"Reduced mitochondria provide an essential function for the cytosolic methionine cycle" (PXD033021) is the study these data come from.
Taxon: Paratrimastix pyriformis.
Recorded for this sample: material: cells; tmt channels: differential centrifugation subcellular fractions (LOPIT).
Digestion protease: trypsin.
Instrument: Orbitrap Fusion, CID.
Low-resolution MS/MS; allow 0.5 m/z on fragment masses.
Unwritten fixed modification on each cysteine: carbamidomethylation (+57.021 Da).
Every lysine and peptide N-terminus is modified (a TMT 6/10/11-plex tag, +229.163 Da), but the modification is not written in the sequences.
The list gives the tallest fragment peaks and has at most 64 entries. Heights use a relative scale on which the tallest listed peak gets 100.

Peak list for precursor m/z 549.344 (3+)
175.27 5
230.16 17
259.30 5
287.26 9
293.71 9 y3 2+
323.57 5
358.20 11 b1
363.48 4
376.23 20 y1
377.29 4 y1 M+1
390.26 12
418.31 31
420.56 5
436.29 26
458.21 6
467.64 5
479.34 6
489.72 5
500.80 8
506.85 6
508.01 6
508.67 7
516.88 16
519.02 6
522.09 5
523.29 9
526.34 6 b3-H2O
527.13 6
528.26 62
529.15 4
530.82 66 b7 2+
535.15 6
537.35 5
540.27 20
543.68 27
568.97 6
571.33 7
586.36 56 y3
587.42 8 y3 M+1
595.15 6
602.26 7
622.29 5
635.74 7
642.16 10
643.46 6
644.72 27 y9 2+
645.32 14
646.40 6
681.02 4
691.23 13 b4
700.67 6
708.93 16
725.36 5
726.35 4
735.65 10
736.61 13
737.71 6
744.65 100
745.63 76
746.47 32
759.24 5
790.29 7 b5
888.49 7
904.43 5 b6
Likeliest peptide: QVSFVNRPLK [secure]
Molecular formula: C70[13C]8H130N18[15N]2O18
Explained intensity: 25%
Cleavages seen: 6 of 9
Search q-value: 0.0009
From protein: DOCK family protein (PAPYR_8545, A0ABQ8UEL1)
Taxon: Paratrimastix pyriformis
Order not shown by the fragments: V2-F4, P8-L9